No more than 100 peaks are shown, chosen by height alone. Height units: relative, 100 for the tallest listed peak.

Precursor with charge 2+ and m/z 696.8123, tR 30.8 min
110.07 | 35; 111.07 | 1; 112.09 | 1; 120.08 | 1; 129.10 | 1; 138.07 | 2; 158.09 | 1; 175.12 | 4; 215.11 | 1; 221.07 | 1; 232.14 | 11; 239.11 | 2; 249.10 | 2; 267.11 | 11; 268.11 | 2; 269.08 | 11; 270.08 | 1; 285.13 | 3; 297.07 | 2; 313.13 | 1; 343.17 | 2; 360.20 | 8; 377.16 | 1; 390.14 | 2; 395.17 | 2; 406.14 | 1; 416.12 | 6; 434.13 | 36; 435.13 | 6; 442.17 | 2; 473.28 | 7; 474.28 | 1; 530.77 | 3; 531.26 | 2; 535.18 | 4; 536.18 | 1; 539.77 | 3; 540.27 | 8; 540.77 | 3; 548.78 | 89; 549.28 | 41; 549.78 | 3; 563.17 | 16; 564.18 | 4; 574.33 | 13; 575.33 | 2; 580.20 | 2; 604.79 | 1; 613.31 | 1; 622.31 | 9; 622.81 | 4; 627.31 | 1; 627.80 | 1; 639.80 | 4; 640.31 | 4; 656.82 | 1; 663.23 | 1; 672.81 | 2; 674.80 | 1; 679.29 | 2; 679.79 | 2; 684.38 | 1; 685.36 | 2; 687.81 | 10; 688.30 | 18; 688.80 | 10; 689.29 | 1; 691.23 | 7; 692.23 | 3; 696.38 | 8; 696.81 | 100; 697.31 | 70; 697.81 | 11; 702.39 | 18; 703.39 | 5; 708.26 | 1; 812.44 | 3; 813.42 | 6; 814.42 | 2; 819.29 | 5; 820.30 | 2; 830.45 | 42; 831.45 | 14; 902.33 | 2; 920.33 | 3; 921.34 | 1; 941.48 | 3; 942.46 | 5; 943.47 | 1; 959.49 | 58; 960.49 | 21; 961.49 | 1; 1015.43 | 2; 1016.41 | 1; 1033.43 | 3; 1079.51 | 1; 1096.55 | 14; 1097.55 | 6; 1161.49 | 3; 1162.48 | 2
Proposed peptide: C(mmts)FHEQQTLQGR (firm)
Formula: C57H89N19O18S2 | Precursor error: +1.9 ppm | Intensity explained: 94% | From protein: Selenocysteine lyase (Scly, Q68FT9) | Taxon: Rattus norvegicus | Precursor neutral mass: 1391.610 Da
Ions assigned:
175.12,y1
232.14,y2
360.20,y3
473.28,y4
574.33,y5
702.39,y6
830.45,y7
959.49,y8
1096.55,y9
548.78,y9²⁺
622.31,y10²⁺
297.07,b2
434.13,b3
563.17,b4
691.23,b5
819.29,b6
1033.43,b8
1161.49,b9
158.09,y1-NH3
215.11,y2-NH3
343.17,y3-NH3
684.38,y6-H2O
685.36,y6-NH3
812.44,y7-H2O
813.42,y7-NH3
941.48,y8-H2O
942.46,y8-NH3
1079.51,y9-NH3
539.77,y9-H2O²⁺
540.27,y9-NH3²⁺
613.31,y10-H2O²⁺
416.12,b3-H2O
902.33,b7-H2O
269.08,a2
406.14,a3
535.18,a4
663.23,a5
687.81,prec-H2O²⁺
688.30,prec-NH3²⁺
696.81,prec²⁺
239.11,HE-CO internal
249.10,HE-H2O internal
267.11,HE internal
285.13,FH internal
377.16,HEQ-H2O internal
395.17,HEQ internal
110.07,H immonium
112.09,R-NH3 immonium
120.08,F immonium
111.07,H immonium M+1
268.11,HE internal M+1
270.08,a2 M+1
435.13,b3 M+1
474.28,y4 M+1
536.18,a4 M+1
540.77,y9-NH3²⁺ M+1
549.28,y9²⁺ M+1
549.78,y9²⁺ M+2
564.18,b4 M+1
575.33,y5 M+1
622.81,y10²⁺ M+1
688.80,prec-NH3²⁺ M+1
689.29,prec-NH3²⁺ M+2
692.23,b5 M+1
697.31,prec²⁺ M+1
697.81,prec²⁺ M+2
703.39,y6 M+1
814.42,y7-NH3 M+1
820.30,b6 M+1
831.45,y7 M+1
943.47,y8-NH3 M+1
960.49,y8 M+1
961.49,y8 M+2
1097.55,y9 M+1
1162.48,b9 M+1

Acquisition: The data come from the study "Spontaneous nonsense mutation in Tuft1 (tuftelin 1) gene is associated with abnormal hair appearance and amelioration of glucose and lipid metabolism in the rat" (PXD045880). Organism of origin: Rattus norvegicus. Recorded for this sample: strain: BXH6 recombinant inbred; material: liver; genotype: wild type. Protease: trypsin. MS instrument: Orbitrap Exploris 480 | fragmentation: HCD.